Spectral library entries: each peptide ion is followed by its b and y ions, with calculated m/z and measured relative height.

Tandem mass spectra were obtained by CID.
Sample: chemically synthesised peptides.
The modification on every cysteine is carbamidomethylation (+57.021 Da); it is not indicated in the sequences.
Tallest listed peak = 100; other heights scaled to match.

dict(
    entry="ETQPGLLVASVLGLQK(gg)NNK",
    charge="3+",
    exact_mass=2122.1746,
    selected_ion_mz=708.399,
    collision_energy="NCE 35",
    Mz=[883.020,749.441,626.314,692.899,834.494,607.846,643.365,874.999,805.983,947.049],
    y=[100,13,6,5,5,4,2,2,1,1],
    ion=["y16²⁺","y13²⁺","b6","y12²⁺","y15²⁺","y10²⁺","y11²⁺","b16²⁺","y14²⁺","y17²⁺"]
)

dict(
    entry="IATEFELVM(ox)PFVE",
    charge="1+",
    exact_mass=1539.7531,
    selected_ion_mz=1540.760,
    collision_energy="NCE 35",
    Mz=[1050.518,1393.707,1294.639,638.285,903.482,804.414,979.480,1147.570,491.250,691.330,737.354,850.438,1126.549,1356.639,1427.676],
    y=[100,81,33,27,25,6,6,6,5,3,3,3,3,3,1],
    ion=["b9","b12","b11","y5","b8","b7","y8","b10","y4","b6","y6","y7","y9","y11","y12"]
)

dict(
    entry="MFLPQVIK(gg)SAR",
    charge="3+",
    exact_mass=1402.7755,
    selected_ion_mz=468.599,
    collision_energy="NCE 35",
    Mz=[563.341,506.799,636.875,279.116,575.326,344.709,333.188,392.200,716.380,688.410,617.312,394.243,288.167,787.478,489.253,246.156,536.305,175.119,458.272,579.821,829.464,1012.590],
    y=[100,96,56,36,20,18,14,14,11,10,7,6,5,5,4,3,3,2,2,2,2,1],
    ion=["y9²⁺","y8²⁺","y10²⁺","b2","y4","y5²⁺","y3","b3","b6","y5","b5","y6²⁺","y4²⁺","y6","b4","y2","b8²⁺","y1","y7²⁺","b9²⁺","b7","y8"]
)

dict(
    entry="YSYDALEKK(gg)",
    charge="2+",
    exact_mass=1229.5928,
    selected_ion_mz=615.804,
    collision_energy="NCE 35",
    Mz=[518.293,631.377,702.414,817.441,980.505,490.756,389.251,529.193,261.156,251.103,842.357,713.314,970.452,534.272,600.230,1067.537,414.166,409.224],
    y=[100,99,82,82,77,65,53,46,43,35,24,23,23,20,17,15,4,1],
    ion=["y3","y4","y5","y6","y7","y7²⁺","y2","b4","y1","b2","b7","b6","b8","y8²⁺","b5","y8","b3","y6²⁺"]
)